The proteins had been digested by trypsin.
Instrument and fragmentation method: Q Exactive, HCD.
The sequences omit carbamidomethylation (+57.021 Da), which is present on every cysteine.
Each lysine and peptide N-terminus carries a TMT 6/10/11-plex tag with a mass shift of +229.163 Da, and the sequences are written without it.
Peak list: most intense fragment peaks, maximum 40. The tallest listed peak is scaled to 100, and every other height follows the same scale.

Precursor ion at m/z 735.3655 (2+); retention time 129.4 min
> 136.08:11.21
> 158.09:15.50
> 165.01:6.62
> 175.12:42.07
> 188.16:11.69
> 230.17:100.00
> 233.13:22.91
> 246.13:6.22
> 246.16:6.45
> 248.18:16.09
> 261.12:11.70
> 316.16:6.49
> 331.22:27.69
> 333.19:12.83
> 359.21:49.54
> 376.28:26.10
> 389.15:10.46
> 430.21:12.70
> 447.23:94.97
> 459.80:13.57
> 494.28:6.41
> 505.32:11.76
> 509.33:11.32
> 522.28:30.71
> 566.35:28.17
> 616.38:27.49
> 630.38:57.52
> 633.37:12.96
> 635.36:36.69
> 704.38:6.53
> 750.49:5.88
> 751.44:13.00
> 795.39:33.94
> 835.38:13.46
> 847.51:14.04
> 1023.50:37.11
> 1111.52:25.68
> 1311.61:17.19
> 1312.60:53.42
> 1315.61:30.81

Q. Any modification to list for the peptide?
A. No, none.

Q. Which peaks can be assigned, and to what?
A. 136.08: Imm-Y, 158.09: y1-NH3, 175.12: y1, 230.17: cleaved tag, 246.16: y2, 316.16: y3-NH3, 331.22: a1, 333.19: y3, 359.21: b1, 389.15: internal CLD, 430.21: y4-NH3, 447.23: y4, 494.28: a2, 522.28: b2, 635.36: b3, 795.39: b4, 835.38: y7, 1023.50: b6, 1111.52: y9

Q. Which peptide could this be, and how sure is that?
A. EYLCLDNSAR (99%)

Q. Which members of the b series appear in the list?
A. b1, b2, b3, b4 and b6.

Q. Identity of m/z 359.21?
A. m/z 359.21 represents b1, namely the first residue (E), charge 1+.